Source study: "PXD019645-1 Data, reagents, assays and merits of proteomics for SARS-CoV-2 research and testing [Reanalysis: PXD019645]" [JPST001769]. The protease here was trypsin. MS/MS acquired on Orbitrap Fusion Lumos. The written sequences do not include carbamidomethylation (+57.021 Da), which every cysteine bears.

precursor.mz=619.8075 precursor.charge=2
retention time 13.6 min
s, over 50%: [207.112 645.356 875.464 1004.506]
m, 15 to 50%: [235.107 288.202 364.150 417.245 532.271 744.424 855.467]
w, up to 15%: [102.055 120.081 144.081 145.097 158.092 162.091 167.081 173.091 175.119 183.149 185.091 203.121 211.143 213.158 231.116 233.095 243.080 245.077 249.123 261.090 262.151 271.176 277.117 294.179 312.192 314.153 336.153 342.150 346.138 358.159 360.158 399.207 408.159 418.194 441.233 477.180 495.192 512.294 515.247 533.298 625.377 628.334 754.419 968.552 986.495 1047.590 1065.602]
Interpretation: SFEMVLDEIR
Probability: 0.99
Lower-ranked matches: none
Mass error: -0.7 ppm
Explained intensity: 84%
Backbone bonds with an ion: 8 of 9
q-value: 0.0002
Neutral mass: 1237.600 Da
Residues the ladder does not order: S1-F2
Explained peaks:
| m/z | ion |
|---|---|
| 175.119 | y1 |
| 288.202 | y2 |
| 417.245 | y3 |
| 532.271 | y4 |
| 645.356 | y5 |
| 744.424 | y6 |
| 875.464 | y7 |
| 1004.506 | y8 |
| 235.107 | b2 |
| 364.150 | b3 |
| 495.192 | b4 |
| 158.092 | y1-17 |
| 271.176 | y2-17 |
| 515.247 | y4-17 |
| 628.334 | y5-17 |
| 986.495 | y8-18 |
| 346.138 | b3-18 |
| 477.180 | b4-18 |
| 207.112 | a2 |
| 336.153 | a3 |
| 203.121 | internal-MV-28 |
| 213.158 | internal-VL |
| 231.116 | internal-MV |
| 233.095 | internal-EM-28 |
| 243.080 | internal-EM-18 |
| 245.077 | internal-DE |
| 249.123 | internal-FE-28 |
| 261.090 | internal-EM |
| 277.117 | internal-FE |
| 342.150 | internal-EMV-18 |
| 358.159 | internal-LDE |
| 360.158 | internal-EMV |
| 408.159 | internal-FEM |
| 102.055 | immonium E |
| 120.081 | immonium F |